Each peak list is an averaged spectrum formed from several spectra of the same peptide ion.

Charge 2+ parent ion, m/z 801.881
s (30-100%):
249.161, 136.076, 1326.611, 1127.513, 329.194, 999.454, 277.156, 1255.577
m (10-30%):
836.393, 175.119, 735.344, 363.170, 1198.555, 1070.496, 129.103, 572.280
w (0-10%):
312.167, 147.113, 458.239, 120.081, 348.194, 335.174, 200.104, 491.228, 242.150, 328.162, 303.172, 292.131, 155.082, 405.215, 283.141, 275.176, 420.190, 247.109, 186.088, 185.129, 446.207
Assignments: 175.12 is y1 +R; 329.19 is y3 +PG; 458.24 is y4 +E; 572.28 is y5 +N; 735.34 is y6 +Y; 836.39 is y7 +T; 999.45 is y8 +Y; 1070.50 is y9 +A; 1127.51 is y10 +G; 1198.56 is y11 +A; 1255.58 is y12 +G; 1326.61 is y13 +A; 277.16 is b2 +YI; 348.19 is b3 +A; 405.22 is b4 +G; 312.17 is y3-NH3; 491.23 is y8-H2O 2+; 249.16 is a2; 155.08 is internal PG; 185.13 is internal IA; 186.09 is internal GAG; 200.10 is internal AGA; 242.15 is internal IAG; 292.13 is internal GAY; 363.17 is internal AGAY; 136.08 is imm(Y)
Possible sequences: {"YIAGAGAYTYNEPGR": "99%"}
Elemental formula: C72H103N19O23; Calculated mass: 1601.7474 Da; Matched intensity: 89%; Bond coverage: 12 of 14; Protein match: Ferrienterobactin receptor (fepA, P05825); Residues the ladder does not order: Y1-I2, P13-G14

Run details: Sampled organism(s): Escherichia coli. Peptides were fragmented with HCD.